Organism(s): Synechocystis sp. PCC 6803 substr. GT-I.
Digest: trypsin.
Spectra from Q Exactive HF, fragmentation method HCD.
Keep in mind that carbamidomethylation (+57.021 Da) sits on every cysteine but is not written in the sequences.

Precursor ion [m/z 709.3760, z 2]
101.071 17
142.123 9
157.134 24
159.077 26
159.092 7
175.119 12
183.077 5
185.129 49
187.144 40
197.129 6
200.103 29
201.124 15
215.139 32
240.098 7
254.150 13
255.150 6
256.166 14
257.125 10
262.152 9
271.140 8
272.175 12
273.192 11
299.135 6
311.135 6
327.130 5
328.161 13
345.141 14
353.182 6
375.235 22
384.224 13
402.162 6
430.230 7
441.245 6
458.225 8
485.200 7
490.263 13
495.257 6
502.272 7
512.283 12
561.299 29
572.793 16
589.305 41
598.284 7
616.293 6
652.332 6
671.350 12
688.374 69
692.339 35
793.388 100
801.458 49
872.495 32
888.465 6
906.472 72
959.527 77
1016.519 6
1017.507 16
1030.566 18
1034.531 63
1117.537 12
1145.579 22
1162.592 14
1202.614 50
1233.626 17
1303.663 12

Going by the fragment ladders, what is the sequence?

The neutral mass calculated from the precursor m/z 709.3760 and charge 2+ is 1416.737 Da.

y series (read from the C-terminus; start 19.018, water plus a proton):
y1 175.119: +156.101 = R
y2 262.152: +87.033 = S
y3 375.235: +113.083 = L/I
y4 490.263: +115.028 = D
y5 561.299: +71.036 = A
y6 692.339: +131.040 = M
y7 793.388: +101.049 = T
y8 906.472: +113.084 = L/I
y9 1034.531: +128.059 = Q
y10 1162.592: +128.061 = Q
y11 1233.626: +71.034 = A
Beyond the last y ion, up to the whole peptide (MH+): 184.12 = a gap (could be A + L/I, in either order)

The b ladder begins at 1.007 (a proton) and is read from the N-terminus:
b2 185.129: +184.122 = a gap (could be A + L/I, in either order)
b3 256.166: +71.037 = A
b4 384.224: +128.058 = Q
b5 512.283: +128.059 = Q

That gives {184.122}AQQLTMADLSR; these steps do not settle the rest. Mass does not tell L from I, so L stands for either.

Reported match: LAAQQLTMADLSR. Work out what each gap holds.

The gap of 184.122 is LA, calculated 184.121.
The whole peptide comes to 1416.739 Da, against 1416.737 measured.

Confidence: very high, 99%
Fragment ions: imm. Q = 101.071, a2 = 157.134, y1 = 175.119, b2 = 185.129, int LT-28 = 187.144, int LT-18 = 197.129, int AQ = 200.103, int LS = 201.124, int LT = 215.139, b3 = 256.166, int QQ = 257.125, y2 = 262.152, int AAQ = 271.140, int AQQ = 328.161, y3 = 375.235, b4 = 384.224, int AQQL = 441.245, y4 = 490.263, b5-17 = 495.257, b5 = 512.283, y5 = 561.299, y10-18^2 = 572.793, y6 = 692.339, y7 = 793.388, y8-18 = 888.465, y8 = 906.472, y9-18 = 1016.519, y9-17 = 1017.507, y9 = 1034.531, y10 = 1162.592, y11 = 1233.626